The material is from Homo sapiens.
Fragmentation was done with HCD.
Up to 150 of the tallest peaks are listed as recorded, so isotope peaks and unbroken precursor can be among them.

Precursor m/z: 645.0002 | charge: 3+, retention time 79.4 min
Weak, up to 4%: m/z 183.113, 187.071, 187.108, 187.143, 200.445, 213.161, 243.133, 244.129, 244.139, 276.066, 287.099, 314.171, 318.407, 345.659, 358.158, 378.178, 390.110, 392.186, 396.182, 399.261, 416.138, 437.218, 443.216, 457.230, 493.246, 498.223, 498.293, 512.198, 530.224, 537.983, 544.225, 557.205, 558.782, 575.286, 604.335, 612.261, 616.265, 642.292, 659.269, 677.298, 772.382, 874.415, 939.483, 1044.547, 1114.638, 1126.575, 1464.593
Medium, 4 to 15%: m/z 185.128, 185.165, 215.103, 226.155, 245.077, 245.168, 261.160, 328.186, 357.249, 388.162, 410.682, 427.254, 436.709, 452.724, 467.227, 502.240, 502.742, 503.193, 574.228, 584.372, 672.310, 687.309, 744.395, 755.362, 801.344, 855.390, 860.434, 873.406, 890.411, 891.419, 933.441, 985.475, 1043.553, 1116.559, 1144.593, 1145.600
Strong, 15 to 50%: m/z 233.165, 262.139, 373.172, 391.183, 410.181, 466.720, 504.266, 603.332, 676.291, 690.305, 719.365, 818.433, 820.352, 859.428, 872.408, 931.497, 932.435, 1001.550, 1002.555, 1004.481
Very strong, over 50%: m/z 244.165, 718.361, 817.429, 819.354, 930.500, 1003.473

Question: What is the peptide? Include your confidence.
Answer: M[Oxidation]KDLADELALVDVIEDK (0.99)

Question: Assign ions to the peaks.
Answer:
185.128 → int. LA
185.165 → int. LV-CO
187.071 → int. AD
187.108 → int. VD-CO
213.161 → int. LV
215.103 → int. VD
243.133 → int. EL
244.129 → y2-H2O
245.077 → int. DE
262.139 → y2
314.171 → int. ELA
328.186 → int. LVD
345.659 → b6 2+
358.158 → int. DEL
373.172 → y3-H2O
391.183 → y3
392.186 → y3 isotope
410.181 → b7 2+
410.682 → b7 2+ isotope
427.254 → int. ELAL
457.230 → int. DVIE
466.720 → b8 2+
502.240 → b9 2+
502.742 → b9 2+ isotope
504.266 → y4
558.782 → b10 2+
575.286 → b5
603.332 → y5
604.335 → y5 isotope
690.305 → b6
718.361 → y6
719.365 → y6 isotope
801.344 → b7-H2O
817.429 → y7
818.433 → y7 isotope
819.354 → b7
820.352 → b7 isotope
932.435 → b8
933.441 → b8 isotope
1001.550 → y9
1002.555 → y9 isotope
1003.473 → b9
1004.481 → b9 isotope
1114.638 → y10
1116.559 → b10